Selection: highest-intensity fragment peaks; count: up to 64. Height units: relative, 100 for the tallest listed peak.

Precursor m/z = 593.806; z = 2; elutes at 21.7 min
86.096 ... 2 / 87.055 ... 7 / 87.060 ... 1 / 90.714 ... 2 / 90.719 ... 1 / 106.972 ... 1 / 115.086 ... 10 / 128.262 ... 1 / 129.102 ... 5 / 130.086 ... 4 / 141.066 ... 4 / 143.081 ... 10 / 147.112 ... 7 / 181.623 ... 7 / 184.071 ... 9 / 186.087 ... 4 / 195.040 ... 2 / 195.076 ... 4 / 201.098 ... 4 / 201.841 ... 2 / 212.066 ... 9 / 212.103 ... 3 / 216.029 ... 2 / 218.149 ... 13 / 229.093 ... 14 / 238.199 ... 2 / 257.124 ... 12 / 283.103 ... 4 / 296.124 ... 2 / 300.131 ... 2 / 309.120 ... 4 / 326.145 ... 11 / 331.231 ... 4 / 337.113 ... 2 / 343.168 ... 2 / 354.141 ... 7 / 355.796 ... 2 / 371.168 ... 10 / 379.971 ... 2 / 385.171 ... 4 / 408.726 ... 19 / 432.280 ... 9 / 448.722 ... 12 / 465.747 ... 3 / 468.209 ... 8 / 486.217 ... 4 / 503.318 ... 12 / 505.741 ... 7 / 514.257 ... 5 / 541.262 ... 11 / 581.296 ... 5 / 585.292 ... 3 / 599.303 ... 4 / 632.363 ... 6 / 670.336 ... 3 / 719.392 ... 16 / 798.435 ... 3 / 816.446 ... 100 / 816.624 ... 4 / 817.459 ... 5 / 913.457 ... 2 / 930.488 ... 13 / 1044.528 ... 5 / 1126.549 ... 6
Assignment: AANNPSEATIAK (confidence 99%)
Modified residues: none | Formula: C49H83N15O19 | Intensity explained: 73% | Bond coverage: 10 of 11 | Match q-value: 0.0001 | Measured neutral mass: 1185.597 Da | Specificity: one end was not made by the enzyme
Marked peaks:
86.096 ... 2 (Imm-L/I) / 87.055 ... 7 (Imm-N) / 87.060 ... 1 (?) / 90.714 ... 2 (?) / 90.719 ... 1 (?) / 106.972 ... 1 (?) / 115.086 ... 10 (a(2)+) / 128.262 ... 1 (?) / 129.102 ... 5 (y(1)-H2O+) / 130.086 ... 4 (y(1)-NH3+) / 141.066 ... 4 (?) / 143.081 ... 10 (b(2)+) / 147.112 ... 7 (y(1)+) / 181.623 ... 7 (?) / 184.071 ... 9 (?) / 186.087 ... 4 (internal AN) / 195.040 ... 2 (?) / 195.076 ... 4 (?) / 201.098 ... 4 (internal NN-CO) / 201.841 ... 2 (?) / 212.066 ... 9 (?) / 212.103 ... 3 (internal NP) / 216.029 ... 2 (?) / 218.149 ... 13 (y(2)+) / 229.093 ... 14 (internal NN) / 238.199 ... 2 (?) / 257.124 ... 12 (b(3)+) / 283.103 ... 4 (?) / 296.124 ... 2 (?) / 300.131 ... 2 (internal ANN) / 309.120 ... 4 (?) / 326.145 ... 11 (internal NNP) / 331.231 ... 4 (y(3)+) / 337.113 ... 2 (?) / 343.168 ... 2 (?) / 354.141 ... 7 (b(4)-NH3+) / 355.796 ... 2 (?) / 371.168 ... 10 (b(4)+) / 379.971 ... 2 (?) / 385.171 ... 4 (internal PSEA) / 408.726 ... 19 (y(8)++) / 432.280 ... 9 (y(4)+) / 448.722 ... 12 (?) / 465.747 ... 3 (y(9)++) / 468.209 ... 8 (?) / 486.217 ... 4 (internal PSEAT) / 503.318 ... 12 (y(5)+) / 505.741 ... 7 (?) / 514.257 ... 5 (y(10)-NH3++) / 541.262 ... 11 (?) / 581.296 ... 5 (?) / 585.292 ... 3 (prec-NH3++) / 599.303 ... 4 (internal PSEATI) / 632.363 ... 6 (y(6)+) / 670.336 ... 3 (?) / 719.392 ... 16 (y(7)+) / 798.435 ... 3 (y(8)-H2O+) / 816.446 ... 100 (y(8)+) / 816.624 ... 4 (?) / 817.459 ... 5 (?) / 913.457 ... 2 (y(9)-NH3+) / 930.488 ... 13 (y(9)+) / 1044.528 ... 5 (y(10)+) / 1126.549 ... 6 (?)

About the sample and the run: The origin of the sample is Arabidopsis thaliana. Experimental condition: genotype: DCS1 overexpression (YFP tag); treatment: immunoprecipitation bait DCS1 (YFP tag). Digested with trypsin. Fragment spectra were generated by HCD and measured on Orbitrap Fusion.